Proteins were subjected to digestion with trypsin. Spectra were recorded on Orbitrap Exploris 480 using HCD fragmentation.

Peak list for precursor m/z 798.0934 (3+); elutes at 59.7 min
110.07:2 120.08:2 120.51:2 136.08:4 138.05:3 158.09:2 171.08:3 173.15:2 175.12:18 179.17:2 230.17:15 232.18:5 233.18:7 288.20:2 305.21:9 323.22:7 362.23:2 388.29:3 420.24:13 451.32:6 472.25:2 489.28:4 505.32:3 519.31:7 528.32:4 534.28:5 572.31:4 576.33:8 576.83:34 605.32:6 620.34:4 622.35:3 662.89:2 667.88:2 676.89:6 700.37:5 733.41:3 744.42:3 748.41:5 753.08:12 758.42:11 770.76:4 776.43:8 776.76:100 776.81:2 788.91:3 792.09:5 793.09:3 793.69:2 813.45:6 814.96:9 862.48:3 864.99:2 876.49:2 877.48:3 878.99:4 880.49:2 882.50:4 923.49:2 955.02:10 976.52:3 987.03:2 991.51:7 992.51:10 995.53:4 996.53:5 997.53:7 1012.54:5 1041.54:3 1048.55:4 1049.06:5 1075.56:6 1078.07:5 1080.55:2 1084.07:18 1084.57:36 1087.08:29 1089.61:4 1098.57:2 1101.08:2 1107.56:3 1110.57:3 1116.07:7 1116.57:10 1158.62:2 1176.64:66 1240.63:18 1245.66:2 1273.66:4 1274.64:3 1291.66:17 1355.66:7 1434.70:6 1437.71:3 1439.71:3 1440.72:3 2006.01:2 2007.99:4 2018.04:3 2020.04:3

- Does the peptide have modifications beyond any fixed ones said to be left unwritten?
  Yes, the peptide is modified: a TMTpro tag on the N-terminus, a TMTpro tag on K4, deamidation on N5 and oxidation on M11.

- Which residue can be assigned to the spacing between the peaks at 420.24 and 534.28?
  Taking the difference yields 114.04, in agreement with asparagine (N), residue mass 114.04.

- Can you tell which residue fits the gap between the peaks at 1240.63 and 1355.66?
  A difference of 115.03 is observed; it matches asparagine (N) with deamidation, residue mass 115.03.

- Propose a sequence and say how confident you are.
  (tmtpro)-DNAK(tmtpro)N(deam)SLYLQM(ox)NSLR (99%)

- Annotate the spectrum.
  776.76 parent-CH4SO^3+, 1176.64 y10-CH4SO, 576.83 b5^2+, 1240.63 y10, 175.12 y1, 1291.66 y11-CH4SO, 420.24 b1, 758.42 b8^2+, 955.02 y14-CH4SO^2+, 814.96 b9^2+, 305.21 whole tag, 519.31 b4^2+, 1355.66 y11, 605.32 b3, 676.89 b7^2+, 813.45 y7-CH4SO, 534.28 b2, 792.09 parent-H2O^3+, 700.37 y6-CH4SO, 1089.61 y9-CH4SO, 878.99 b10^2+, 620.34 b6^2+, 572.31 y5-CH4SO, 136.08 Y immonium, 489.28 y4, 2018.04 b12, 976.52 y8-CH4SO, 733.41 internal-NAK(tmtpro)N(deam), 667.88 b7-H2O^2+, 987.03 y14^2+, 472.25 y4-NH3, 158.09 y1-NH3, 1101.08 b14-NH3^2+, 288.20 y2

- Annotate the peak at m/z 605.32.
  That peak, m/z 605.32, is b3: the first 3 residues (DNA), charge 1+.

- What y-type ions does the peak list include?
  y1, y2, y4, y10, y11 and y14.

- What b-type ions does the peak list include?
  b1, b2, b3, b4, b5, b6, b7, b8, b9, b10 and b12.